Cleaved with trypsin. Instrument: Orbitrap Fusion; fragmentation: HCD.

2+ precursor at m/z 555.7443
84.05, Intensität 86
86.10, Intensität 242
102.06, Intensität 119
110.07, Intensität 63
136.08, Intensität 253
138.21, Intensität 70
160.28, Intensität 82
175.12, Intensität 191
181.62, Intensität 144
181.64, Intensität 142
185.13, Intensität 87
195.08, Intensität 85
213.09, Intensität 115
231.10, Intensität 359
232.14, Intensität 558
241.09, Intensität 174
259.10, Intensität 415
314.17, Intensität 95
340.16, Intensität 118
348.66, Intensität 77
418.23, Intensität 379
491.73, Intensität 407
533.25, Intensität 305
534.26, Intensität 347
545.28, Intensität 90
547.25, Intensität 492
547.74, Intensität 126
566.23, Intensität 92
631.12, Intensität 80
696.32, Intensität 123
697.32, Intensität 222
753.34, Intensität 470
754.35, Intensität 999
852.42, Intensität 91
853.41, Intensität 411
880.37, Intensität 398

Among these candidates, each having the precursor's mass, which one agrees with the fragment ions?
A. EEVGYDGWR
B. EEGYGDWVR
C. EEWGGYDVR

Option: A; peptide: EEVGYDGWR.

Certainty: confident
Assigned peaks: 753.34 = y6, 259.10 = b2, 418.23 = y3, 231.10 = a2, 533.25 = y4, 136.08 = imm(Y), 175.12 = y1, 241.09 = b2-H2O, 696.32 = y5, 102.06 = a1, 340.16 = b3-H2O, 852.42 = y7, 84.05 = imm(E-H2O), 348.66 = y5^2+